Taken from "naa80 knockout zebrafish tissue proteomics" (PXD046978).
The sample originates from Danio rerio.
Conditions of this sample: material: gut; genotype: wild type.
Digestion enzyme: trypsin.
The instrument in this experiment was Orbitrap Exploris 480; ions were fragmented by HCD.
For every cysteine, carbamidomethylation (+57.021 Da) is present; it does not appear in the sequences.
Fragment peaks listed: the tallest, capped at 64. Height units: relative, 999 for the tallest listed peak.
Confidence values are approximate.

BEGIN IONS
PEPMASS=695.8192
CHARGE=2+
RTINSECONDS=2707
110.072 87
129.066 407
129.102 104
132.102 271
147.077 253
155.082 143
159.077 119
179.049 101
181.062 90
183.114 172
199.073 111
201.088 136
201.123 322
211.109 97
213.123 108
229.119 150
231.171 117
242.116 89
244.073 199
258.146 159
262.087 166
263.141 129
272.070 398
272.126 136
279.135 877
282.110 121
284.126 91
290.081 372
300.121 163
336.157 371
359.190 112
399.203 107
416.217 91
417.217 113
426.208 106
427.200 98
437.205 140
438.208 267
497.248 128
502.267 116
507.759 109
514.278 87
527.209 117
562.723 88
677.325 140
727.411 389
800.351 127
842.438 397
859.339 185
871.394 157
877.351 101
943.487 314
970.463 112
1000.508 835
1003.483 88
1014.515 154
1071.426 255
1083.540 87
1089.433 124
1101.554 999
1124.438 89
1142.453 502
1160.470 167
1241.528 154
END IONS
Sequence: ECTGTDGRPDAVI (confidence 0.99)
Calculated mass: 1389.6194 Da; Error: +3.2 ppm; Matched intensity: 47%; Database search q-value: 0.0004; Protein match: Dipeptidyl peptidase 3 (dpp3, Q6DI20); Taxon: Danio rerio; Measured neutral mass: 1389.624 Da; Termini: one end was not made by the enzyme; Residues whose order the peaks leave open: E1-C2, G7-R8, P9-D10
Matched peaks: 132.10 is y1+; 159.08 is int. TG; 231.17 is y2+; 262.09 is a2+; 272.07 is b2-H2O+; 284.13 is int. PDA; 290.08 is b2+; 426.21 is int. DGRP; 727.41 is y7+; 842.44 is y8+; 859.34 is b8-H2O+; 877.35 is b8+; 943.49 is y9+; 1000.51 is y10+; 1071.43 is b10-H2O+; 1083.54 is y11-H2O+; 1089.43 is b10+; 1101.55 is y11+; 1142.45 is b11-H2O+; 1160.47 is b11+; 1241.53 is b12-H2O+